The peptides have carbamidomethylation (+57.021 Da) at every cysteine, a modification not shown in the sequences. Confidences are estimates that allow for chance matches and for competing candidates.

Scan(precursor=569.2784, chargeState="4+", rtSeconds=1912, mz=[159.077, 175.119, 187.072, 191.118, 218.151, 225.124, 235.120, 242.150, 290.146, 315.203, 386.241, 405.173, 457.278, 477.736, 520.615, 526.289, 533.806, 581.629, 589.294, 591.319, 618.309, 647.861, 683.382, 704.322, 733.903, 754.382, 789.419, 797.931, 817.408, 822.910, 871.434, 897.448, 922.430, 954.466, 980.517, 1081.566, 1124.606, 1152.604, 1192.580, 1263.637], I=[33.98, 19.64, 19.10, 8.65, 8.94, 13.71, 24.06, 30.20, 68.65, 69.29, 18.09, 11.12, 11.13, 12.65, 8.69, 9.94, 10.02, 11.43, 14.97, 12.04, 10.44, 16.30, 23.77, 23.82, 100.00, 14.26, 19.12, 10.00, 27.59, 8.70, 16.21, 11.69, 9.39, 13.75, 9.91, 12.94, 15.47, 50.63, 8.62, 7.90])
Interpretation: GEFAQPHTTITHHLDLAN(+0.98)DR
Match confidence: 99%
Modifications: deamidation on N18
Calculated mass: 2273.0825 Da
Mass error: +0.9 ppm
Share of listed intensity explained: 35%
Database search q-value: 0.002
Protein: ATP synthase mitochondrial F1 complex assembly factor 1 (FUG_LOCUS472494, A0A2H3GNX0)
Species: Gibberella zeae
Neutral mass: 2273.084 Da
Residues the ladder does not order: G1-E2, F3-A4, T8-I10, T11-H12, L16-N18
Fragment annotation:
ion	m/z
a2	159.08
y1	175.12
b2	187.07
y2	290.15
b4	405.17
y8^2	477.74
y5	589.29
y6	704.32
y13^2	754.38
y7	817.41
y14^2	822.91
y15^2	871.43
y8	954.47
y10	1192.58

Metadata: The sample derives from Fusarium graminearum. Experimental condition: extract: stress granule-enriched fraction. The digesting enzyme was trypsin. The spectra were recorded on Q Exactive.